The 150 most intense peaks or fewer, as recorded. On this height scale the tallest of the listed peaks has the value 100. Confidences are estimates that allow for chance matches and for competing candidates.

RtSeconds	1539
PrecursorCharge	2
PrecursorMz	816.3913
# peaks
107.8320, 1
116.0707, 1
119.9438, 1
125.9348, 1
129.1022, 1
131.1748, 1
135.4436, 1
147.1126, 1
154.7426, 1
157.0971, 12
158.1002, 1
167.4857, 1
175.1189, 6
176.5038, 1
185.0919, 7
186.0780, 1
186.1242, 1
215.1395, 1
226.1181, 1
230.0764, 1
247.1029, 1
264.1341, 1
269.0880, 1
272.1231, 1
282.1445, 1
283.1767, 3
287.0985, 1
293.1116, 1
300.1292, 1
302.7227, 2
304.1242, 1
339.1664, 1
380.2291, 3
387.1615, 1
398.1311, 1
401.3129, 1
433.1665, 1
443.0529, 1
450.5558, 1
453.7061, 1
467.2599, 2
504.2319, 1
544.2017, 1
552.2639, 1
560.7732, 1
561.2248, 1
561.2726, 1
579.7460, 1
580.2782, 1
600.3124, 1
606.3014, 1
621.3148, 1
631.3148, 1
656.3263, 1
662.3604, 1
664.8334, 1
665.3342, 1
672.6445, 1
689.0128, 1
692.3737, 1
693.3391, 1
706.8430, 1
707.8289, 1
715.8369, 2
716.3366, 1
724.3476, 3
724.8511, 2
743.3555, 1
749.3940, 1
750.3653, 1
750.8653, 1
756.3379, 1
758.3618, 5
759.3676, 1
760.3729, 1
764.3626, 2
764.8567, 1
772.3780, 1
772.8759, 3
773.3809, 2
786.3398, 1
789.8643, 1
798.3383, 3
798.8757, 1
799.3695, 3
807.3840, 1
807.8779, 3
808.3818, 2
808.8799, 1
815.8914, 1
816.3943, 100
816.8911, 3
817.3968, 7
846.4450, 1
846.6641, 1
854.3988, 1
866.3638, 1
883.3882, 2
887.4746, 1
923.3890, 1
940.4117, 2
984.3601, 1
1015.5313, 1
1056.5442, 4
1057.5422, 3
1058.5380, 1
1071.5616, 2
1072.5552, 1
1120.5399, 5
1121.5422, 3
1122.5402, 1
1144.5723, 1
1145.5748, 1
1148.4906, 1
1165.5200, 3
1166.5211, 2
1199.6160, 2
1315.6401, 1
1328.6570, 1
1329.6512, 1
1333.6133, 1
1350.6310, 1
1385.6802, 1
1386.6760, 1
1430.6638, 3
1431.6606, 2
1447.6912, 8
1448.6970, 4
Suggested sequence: SPPGKPQGPPQQEGNN 99%
Error: -1.2 ppm | Share of listed intensity explained: 75% | Backbone bonds with an ion: 13 of 15 | Precursor neutral mass: 1630.768 Da | Residues whose order the peaks leave open: P6-Q7, P10-Q11
Peak labels:
mz,ion
816.39,precursor(2+)
157.10,a2
1447.69,y14
185.09,b2
1448.70,y14 isotope
807.88,precursor-NH3(2+)
816.89,precursor(2+) isotope
380.23,int. PPGK
772.88,y15(2+)
724.35,y14(2+)
1430.66,y14-NH3
283.18,int. PGK
1165.52,y11
467.26,b5
715.84,y14-NH3(2+)
1071.56,b11
773.38,y15(2+) isotope
808.38,precursor-NH3(2+) isotope
1431.66,y14-NH3 isotope
724.85,y14(2+) isotope
1199.62,b12
940.41,y9
883.39,y8
764.36,y15-NH3(2+)
1166.52,y11 isotope
749.39,b8
1148.49,y11-NH3
750.37,b15(2+)
664.83,b13(2+)
716.34,y14-NH3(2+) isotope
1350.63,y13
866.36,y8-NH3
750.87,b15(2+) isotope
665.33,b13(2+) isotope
561.22,y5
264.13,b3-H2O
1328.66,b13
692.37,b7
807.38,precursor-H2O(2+)
433.17,y4
846.45,b9
282.14,b3
656.33,b13-NH3(2+)
923.39,y9-NH3
339.17,b4
230.08,y2-NH3
600.31,b12(2+)
786.34,y7
693.34,b14(2+)
304.12,y3
1329.65,b13 isotope
287.10,y3-NH3
544.20,y5-NH3
1386.68,b14 isotope
1333.61,y13-NH3
158.10,a2 isotope
1385.68,b14
226.12,int. PQ
247.10,y2
186.12,int. GK
808.88,precursor-NH3(2+) 2nd isotope

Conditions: Species of origin: Homo sapiens. Sample conditions: material: saliva; clinical group: healthy; fraction: 8. Spectra were acquired by HCD fragmentation.